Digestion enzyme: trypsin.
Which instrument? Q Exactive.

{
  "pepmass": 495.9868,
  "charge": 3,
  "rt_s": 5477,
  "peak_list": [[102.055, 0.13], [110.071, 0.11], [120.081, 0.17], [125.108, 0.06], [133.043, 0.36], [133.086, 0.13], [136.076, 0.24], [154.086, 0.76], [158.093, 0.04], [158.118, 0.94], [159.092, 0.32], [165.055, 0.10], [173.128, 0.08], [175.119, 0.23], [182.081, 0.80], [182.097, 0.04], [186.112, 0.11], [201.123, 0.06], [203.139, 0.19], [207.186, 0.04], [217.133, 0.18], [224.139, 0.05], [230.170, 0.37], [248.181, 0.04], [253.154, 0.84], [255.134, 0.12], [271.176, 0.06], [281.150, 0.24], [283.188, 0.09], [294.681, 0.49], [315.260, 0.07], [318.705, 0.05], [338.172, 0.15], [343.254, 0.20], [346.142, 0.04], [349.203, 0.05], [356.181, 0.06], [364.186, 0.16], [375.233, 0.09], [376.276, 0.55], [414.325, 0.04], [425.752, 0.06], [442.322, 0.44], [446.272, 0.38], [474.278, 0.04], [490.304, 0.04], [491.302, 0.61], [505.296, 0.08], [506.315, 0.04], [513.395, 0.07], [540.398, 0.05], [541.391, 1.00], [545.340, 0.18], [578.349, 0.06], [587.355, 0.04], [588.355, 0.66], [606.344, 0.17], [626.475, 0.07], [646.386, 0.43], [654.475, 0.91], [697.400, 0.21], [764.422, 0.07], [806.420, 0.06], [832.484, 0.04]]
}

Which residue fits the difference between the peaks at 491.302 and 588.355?
It works out to 97.053, which fits proline (P) (residue mass 97.053).

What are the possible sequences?
(+229.16)-LVVLPFPN(+0.98)K(+229.16)
ID confidence: 0.99
Other possibilities: none

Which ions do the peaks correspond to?
y1+ (376.276) | y2+ (491.302) | y3+ (588.355) | y3++ (294.681) | y5+ (832.484) | b1+ (343.254) | b2+ (442.322) | b3+ (541.391) | b4+ (654.475) | y2-NH3+ (474.278) | a1+ (315.260) | a2+ (414.325) | a3+ (513.395) | imm(F) (120.081) | whole tag (230.170)

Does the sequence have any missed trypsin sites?
No site was missed.

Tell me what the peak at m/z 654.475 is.
The signal at m/z 654.475 is annotated b4+: the first 4 residues (LVVL), charge 1+.